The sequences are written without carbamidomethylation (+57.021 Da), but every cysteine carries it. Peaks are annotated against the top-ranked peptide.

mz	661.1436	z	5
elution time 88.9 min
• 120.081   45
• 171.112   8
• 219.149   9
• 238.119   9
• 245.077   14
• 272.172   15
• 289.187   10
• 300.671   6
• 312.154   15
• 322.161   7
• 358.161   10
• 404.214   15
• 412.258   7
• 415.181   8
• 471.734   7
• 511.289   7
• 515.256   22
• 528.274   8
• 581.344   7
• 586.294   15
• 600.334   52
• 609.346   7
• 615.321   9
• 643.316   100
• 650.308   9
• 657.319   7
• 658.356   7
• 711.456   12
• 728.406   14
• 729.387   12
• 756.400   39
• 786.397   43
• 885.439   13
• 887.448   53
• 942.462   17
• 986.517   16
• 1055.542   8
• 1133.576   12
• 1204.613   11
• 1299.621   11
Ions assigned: 289.187: y3 +AAK, 404.214: y4 +D, 600.334: y6 +PV, 300.671: y6 2+, 786.397: y8 +GE, 887.448: y9 +T, 986.517: y10 +V, 1133.576: y11 +F, 1204.613: y12 +A, 515.256: b5, 586.294: b6 +A, 643.316: b7 +G, 322.161: b7 2+, 756.400: b8 +I, 885.439: b9 +E, 942.462: b10 +G, 471.734: b10 2+, 1055.542: b11 +L, 528.274: b11 2+, 1299.621: b13 +DE, 650.308: b13 2+, 615.321: a7, 728.406: a8, 171.112: int GI, 245.077: int DE, 312.154: int PVD, 358.161: int LDE, 415.181: int EGLD, 120.081: Imm-F
Putative peptide: RAASEAGIEGLDELFVGPTAIAFVTGEPVDAAK
Posterior probability: 99%
Close rivals: none
PTMs: none
Formula: C147H233N37O49
Calculated mass: 3300.6878 Da
Mass error: -1.9 ppm
Bond coverage: 16 of 32
From protein: Large ribosomal subunit protein uL10 (rplJ, P9WHE7)
Taxon: Mycobacterium tuberculosis
Observed mass: 3300.682 Da
Residues whose order the peaks leave open: R1-E5, D12-E13, L14-I21, G26-E27, P28-V29, A31-K33

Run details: The sample was prepared from Mycobacterium tuberculosis TBR27. Membrane fractions pelleted, SDS-PAGE short run, in-gel trypsin digestion; nanoLC on C18 column, 150 min gradient, Q Exactive DDA, HCD. Conditions of this sample: material: inner membrane domain fraction; medium: Middlebrook 7H9 with OADC. The proteins underwent trypsin digestion. MS/MS acquired on Q Exactive.